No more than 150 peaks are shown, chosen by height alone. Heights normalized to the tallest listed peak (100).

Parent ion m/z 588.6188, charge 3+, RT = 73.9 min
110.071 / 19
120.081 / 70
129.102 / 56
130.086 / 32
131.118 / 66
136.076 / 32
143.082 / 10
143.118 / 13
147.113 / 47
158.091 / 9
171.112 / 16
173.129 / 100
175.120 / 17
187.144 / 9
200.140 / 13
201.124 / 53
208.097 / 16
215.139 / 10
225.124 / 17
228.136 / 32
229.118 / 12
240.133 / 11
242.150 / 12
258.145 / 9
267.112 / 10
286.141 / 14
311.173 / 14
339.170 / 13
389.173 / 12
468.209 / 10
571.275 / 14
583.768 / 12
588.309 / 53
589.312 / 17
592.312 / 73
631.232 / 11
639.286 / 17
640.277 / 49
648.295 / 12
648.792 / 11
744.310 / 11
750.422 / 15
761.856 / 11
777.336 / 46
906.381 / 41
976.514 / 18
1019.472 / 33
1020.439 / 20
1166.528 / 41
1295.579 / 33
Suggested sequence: LQGGIEFLEHC(+57.02)GFEK
Certainty: near certain, 99%
Could also be: none close
Chemical formula: C79H118N20O24S | Monoisotopic mass: 1762.8349 Da | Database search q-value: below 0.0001
Peak assignments: 147.113 (y(1)+), 640.277 (y(5)+), 777.336 (y(6)+), 389.173 (y(6)++), 906.381 (y(7)+), 1019.472 (y(8)+), 1166.528 (y(9)+), 583.768 (y(9)++), 1295.579 (y(10)+), 648.295 (y(10)++), 761.856 (y(13)++), 242.150 (b(2)+), 129.102 (y(1)-H2O+), 130.086 (y(1)-NH3+), 258.145 (y(2)-H2O+), 639.286 (y(10)-H2O++), 225.124 (b(2)-NH3+), 339.170 (b(4)-NH3+), 143.118 (int. GI-CO), 171.112 (int. GI), 228.136 (int. GGI), 267.112 (int. EH), 110.071 (imm. H), 120.081 (imm. F), 648.792 (y(10)++ M+1)

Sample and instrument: Source organism: Solanum lycopersicum. Recorded for this sample: strain: Micro-Tom; material: stamens from 10 mm floral buds. Protease used: trypsin. Data acquired on Q Exactive.